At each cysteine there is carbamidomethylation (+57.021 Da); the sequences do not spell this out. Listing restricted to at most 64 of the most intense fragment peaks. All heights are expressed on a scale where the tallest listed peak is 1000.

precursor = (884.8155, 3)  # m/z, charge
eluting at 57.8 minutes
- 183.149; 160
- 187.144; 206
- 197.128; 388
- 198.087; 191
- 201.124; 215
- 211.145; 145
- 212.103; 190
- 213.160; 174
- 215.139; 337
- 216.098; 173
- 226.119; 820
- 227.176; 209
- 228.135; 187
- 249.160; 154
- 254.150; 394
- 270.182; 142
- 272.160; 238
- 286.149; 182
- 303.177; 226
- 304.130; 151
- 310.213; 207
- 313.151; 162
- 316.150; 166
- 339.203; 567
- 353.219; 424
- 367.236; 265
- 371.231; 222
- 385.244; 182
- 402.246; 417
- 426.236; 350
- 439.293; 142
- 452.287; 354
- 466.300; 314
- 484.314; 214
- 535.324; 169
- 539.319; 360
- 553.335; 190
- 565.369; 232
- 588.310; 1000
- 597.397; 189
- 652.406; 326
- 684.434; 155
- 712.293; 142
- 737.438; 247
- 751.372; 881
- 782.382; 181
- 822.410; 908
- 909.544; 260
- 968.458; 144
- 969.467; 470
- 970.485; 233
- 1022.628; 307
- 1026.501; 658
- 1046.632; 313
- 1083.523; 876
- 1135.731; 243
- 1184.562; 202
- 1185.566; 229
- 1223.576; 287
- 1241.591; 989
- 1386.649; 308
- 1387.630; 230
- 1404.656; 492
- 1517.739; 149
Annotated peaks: no assignments
Proposed peptides: no peptide assigned
Neutral mass: 2651.425 Da

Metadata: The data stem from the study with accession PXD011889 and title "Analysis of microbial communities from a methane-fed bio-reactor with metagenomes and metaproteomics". Microbial communities from a methane-fed bioreactor using selenate as the electron acceptor were studied to link community members to methane oxidation and selenate reduction. Metagenomes from biological replicates served as the protein database for metaproteomic detection of expressed proteins. Recorded for this sample: organism: bioreactor microbial community (Methylocystis, Pseudoxanthomonas, Meiothermus); treatment: methane with selenate as electron acceptor. Digestion protease: trypsin. Fragmentation by HCD; spectra measured on Q Exactive Plus.